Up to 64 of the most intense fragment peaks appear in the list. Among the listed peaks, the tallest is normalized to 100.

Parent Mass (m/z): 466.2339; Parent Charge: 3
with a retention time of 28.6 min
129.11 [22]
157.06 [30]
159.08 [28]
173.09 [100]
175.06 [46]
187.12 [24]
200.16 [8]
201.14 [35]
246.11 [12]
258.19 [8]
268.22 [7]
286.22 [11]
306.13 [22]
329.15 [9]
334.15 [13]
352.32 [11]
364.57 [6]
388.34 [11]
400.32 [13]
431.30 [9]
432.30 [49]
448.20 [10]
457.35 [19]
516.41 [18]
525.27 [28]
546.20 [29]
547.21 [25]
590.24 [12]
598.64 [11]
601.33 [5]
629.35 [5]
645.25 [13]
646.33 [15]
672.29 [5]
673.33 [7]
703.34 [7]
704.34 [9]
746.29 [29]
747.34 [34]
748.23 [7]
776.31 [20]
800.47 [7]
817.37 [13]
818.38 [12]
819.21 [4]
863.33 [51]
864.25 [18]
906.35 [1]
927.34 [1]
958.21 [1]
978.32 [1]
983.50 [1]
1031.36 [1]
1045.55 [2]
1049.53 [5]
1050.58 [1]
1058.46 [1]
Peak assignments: 175.06 [y1]; 590.24 [y5]; 776.31 [y7]; 863.33 [y8]; 432.30 [y8²⁺]; 1049.53 [y9]; 525.27 [y9²⁺]; 598.64 [y10²⁺]; 201.14 [b2]; 157.06 [y1-H2O]; 516.41 [y9-H2O²⁺]; 646.33 [y11-H2O²⁺]; 173.09 [a2]; 159.08 [W immonium]; 864.25 [y8 13C]; 1050.58 [y9 13C]
Proposed peptides:
1. SLFWSGEEAKSR (prob. 99%)
Error: +1.1 ppm
Bonds covered: 6 of 11
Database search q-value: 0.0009
Organism: Mus musculus

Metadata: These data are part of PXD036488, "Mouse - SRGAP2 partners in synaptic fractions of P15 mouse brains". Sample source (organism): Mus musculus. Experimental condition: strain: Swiss; material: brain synaptic membrane fraction; time: postnatal day 15; extract: co-immunoprecipitation, on-bead tryptic digest. Digestion of the proteins employed trypsin. The measurements used Orbitrap Fusion as the mass spectrometer and HCD for fragmentation. Fragment m/z values are accurate only to about 0.5.